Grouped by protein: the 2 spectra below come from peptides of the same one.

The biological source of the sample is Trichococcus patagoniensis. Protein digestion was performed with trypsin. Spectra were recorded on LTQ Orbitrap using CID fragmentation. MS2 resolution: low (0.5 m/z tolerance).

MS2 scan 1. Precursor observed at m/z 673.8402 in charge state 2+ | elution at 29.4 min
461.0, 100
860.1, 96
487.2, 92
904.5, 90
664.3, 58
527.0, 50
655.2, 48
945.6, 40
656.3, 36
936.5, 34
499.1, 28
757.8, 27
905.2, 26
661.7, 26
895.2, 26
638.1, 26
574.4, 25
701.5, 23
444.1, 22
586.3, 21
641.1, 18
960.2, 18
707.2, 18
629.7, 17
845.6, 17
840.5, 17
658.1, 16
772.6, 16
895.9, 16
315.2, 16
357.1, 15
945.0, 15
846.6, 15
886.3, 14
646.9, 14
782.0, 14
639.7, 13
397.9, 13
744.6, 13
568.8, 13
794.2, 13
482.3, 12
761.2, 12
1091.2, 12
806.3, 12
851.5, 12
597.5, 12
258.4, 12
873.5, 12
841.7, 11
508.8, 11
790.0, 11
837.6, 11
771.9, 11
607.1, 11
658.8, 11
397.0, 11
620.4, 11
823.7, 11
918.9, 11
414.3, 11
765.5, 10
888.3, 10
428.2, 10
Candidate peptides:
  AALDGFADVPNTR | high, 99%
Identified fragments: 428.2 -> b5 | 487.2 -> y4 | 586.3 -> y5 | 701.5 -> y6 | 761.2 -> b8 | 772.6 -> y7

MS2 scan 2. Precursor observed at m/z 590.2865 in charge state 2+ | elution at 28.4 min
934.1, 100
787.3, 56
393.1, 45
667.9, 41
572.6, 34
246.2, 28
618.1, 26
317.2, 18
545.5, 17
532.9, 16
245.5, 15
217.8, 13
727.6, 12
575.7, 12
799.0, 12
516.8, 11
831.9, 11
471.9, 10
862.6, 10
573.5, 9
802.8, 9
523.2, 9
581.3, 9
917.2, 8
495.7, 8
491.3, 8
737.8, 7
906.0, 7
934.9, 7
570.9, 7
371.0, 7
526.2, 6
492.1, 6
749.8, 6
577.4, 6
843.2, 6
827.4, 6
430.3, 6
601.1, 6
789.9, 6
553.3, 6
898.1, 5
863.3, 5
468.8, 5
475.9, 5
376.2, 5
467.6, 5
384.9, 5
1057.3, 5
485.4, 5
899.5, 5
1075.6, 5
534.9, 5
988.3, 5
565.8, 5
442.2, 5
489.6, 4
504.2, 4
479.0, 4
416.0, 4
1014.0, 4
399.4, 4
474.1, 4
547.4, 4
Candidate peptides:
  NMFGNADLAAR | high, 99%
Identified fragments: 246.2 -> y2 or b2 | 317.2 -> y3 | 376.2 -> b3-NH3 | 393.1 -> b3 | 430.3 -> y4 | 545.5 -> y5 | 581.3 -> parent-H2O(2+) | 787.3 -> y8 | 863.3 -> b8 | 934.1 -> y9 or b9 | 988.3 -> b10-NH3

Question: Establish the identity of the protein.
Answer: Threonine synthase (C8U37_11926, A0A2T5IDU3).

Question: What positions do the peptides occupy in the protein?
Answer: AALDGFADVPNTR (148-160), NMFGNADLAAR (204-214).

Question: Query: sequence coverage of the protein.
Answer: 5% of the sequence (24 out of 495 residues).